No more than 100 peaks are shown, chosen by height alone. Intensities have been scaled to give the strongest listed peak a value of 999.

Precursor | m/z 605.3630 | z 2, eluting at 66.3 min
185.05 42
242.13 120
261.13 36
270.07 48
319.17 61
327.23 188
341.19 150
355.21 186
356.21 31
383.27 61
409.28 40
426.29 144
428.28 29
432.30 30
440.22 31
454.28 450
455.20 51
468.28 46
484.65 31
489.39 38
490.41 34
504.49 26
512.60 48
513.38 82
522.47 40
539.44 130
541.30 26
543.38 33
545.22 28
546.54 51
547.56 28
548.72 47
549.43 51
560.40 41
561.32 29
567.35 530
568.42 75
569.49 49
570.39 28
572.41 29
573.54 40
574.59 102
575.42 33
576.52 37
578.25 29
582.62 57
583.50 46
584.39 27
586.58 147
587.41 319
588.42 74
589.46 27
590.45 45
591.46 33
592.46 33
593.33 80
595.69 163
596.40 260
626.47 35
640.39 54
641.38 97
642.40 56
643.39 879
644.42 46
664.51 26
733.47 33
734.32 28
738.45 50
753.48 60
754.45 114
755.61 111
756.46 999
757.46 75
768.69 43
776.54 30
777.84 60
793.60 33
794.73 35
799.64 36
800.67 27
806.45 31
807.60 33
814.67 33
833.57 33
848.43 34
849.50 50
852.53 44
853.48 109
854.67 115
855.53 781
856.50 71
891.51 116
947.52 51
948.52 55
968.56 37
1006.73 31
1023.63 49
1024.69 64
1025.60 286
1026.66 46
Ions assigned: b2+ at 185.05, b3+ at 242.13, y3+ at 319.17, a4+ at 327.23, b4+ at 355.21, b4+ iso1 at 356.21, a5+ at 426.29, y4+ at 432.30, b5+ at 454.28, b5+ iso1 at 455.20, y10++ at 513.38, b6-H2O+ at 549.43, b6+ at 567.35, b6+ iso1 at 568.42, parent-H2O++ at 596.40, y6+ at 643.39, y6+ iso1 at 644.42, b7+ at 664.51, y7+ at 756.46, y7+ iso1 at 757.46, y8+ at 855.53, y8+ iso1 at 856.50, b9+ at 891.51, y9+ at 968.56, y10+ at 1025.60, y10+ iso1 at 1026.66
Best candidate: AIGLVLPNLN(+0.98)GK
Estimated confidence: 98%
PTMs: deamidation on N10 | Share of listed intensity explained: 58% | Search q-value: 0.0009

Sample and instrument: Protease: trypsin. Acquisition: CID on LTQ Orbitrap Velos. The fragment scans are low resolution (about ±0.5 m/z).